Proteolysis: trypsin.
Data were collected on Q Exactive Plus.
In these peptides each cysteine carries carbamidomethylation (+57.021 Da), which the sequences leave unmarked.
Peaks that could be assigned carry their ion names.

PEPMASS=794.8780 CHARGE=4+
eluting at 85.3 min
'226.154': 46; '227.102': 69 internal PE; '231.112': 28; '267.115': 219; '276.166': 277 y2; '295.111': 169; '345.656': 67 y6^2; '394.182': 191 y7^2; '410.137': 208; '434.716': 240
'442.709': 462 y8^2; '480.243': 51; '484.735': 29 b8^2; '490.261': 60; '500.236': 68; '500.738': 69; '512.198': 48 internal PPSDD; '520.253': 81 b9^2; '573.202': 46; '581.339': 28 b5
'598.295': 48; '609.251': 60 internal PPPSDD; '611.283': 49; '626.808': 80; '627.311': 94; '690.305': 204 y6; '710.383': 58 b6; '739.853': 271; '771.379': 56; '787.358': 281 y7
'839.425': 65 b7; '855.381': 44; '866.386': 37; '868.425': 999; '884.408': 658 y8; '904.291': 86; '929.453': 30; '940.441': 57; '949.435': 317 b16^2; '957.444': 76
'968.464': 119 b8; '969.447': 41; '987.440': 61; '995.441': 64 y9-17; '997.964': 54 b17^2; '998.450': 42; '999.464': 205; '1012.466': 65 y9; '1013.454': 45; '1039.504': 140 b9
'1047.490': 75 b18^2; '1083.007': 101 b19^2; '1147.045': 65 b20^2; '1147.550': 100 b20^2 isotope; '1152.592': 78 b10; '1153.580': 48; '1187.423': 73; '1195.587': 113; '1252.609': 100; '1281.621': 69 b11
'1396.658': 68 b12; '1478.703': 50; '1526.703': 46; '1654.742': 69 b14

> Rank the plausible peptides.
RVPEVEEEALEDEEKDPVAQPPPSDDTR (99%)
Probably mixed in: M[+15.9949]FDYTDDPEGPVMPGSHSVER [z=3] - b2 295.111, b3 410.137, y4 490.261, b4 573.202, y7 771.379, y8 868.425, y9 999.464, b10 1187.423, y11 1195.587, y12 1252.609, y14 1478.703